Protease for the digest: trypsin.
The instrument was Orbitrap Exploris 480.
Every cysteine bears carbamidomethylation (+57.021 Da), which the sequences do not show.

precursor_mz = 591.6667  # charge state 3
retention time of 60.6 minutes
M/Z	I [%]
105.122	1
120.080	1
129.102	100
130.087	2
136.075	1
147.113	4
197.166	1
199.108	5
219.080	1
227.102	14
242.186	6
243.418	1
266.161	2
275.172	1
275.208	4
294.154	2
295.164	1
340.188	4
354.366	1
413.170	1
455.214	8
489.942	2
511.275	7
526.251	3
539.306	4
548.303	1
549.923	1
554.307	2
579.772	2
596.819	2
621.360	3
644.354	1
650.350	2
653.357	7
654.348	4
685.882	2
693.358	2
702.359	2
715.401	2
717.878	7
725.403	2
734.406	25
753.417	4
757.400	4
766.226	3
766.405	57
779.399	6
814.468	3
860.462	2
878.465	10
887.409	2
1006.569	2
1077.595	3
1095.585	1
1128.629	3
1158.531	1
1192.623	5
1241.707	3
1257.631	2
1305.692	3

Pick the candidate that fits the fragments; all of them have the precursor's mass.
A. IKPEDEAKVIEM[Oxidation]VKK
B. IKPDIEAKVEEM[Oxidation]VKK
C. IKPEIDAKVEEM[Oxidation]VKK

C = IKPEIDAKVEEM[Oxidation]VKK. b and y ions that find a matching peak: 8 for A, 11 for B and 15 for C.

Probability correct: 0.99
Explained peaks: 147.113 y1 +K; 275.208 y2 +K; 650.350 y5 +EM[Oxidation]V; 779.399 y6 +E; 878.465 y7 +V; 1006.569 y8 +K; 1077.595 y9 +A; 539.306 y9++; 1192.623 y10 +D; 596.819 y10++; 1305.692 y11 +I; 653.357 y11++; 717.878 y12++ +E; 766.405 y13++ +P; 511.275 y13+++; 242.186 b2 +IK; 129.102 y1-H2O; 130.087 y1-NH3; 715.401 y6-CH4SO; 814.468 y7-CH4SO; 860.462 y7-H2O; 1128.629 y10-CH4SO; 1241.707 y11-CH4SO; 621.360 y11-CH4SO++; 644.354 y11-H2O++; 685.882 y12-CH4SO++; 734.406 y13-CH4SO++; 757.400 y13-H2O++; 340.188 b6-NH3++; 455.214 PEID internal; 526.251 PEIDA internal; 654.348 PEIDAK internal